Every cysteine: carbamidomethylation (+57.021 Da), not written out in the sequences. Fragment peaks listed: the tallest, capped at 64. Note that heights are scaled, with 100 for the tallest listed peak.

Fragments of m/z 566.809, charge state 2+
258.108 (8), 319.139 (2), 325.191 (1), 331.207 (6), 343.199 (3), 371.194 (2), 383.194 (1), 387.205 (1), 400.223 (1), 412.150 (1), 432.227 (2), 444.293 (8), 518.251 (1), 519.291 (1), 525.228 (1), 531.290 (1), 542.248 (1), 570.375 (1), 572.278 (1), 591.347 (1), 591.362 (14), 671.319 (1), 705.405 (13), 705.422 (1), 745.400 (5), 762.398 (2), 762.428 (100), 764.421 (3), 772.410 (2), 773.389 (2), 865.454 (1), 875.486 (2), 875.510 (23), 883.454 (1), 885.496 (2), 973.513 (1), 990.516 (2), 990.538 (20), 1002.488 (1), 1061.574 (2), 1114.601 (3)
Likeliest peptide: AADIGNFLVGR
Probability: 99%
Modifications: none | Formula: C50H81N15O15 | Calculated monoisotopic mass: 1131.6037 Da | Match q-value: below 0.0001 | Neutral mass: 1131.603 Da
Assigned peaks: 258.11 is b(3) | 319.14 is int GNF | 331.21 is y(3) | 343.20 is a(4) | 371.19 is b(4) | 432.23 is int IGNF | 444.29 is y(4) | 525.23 is b(6)-NH3 | 531.29 is y(10)++ | 591.36 is y(5) | 671.32 is b(7)-H2O | 705.41 is y(6) | 745.40 is y(7)-NH3 | 762.43 is y(7) | 875.51 is y(8) | 973.51 is y(9)-NH3 | 990.54 is y(9) | 1061.57 is y(10)

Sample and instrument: Derived from Chryseobacterium nematophagum. The sample: material: culture supernatant (secreted proteins); time: overnight culture; extract: TCA precipitation. Digestion protease: trypsin. The instrument in this experiment was timsTOF HT.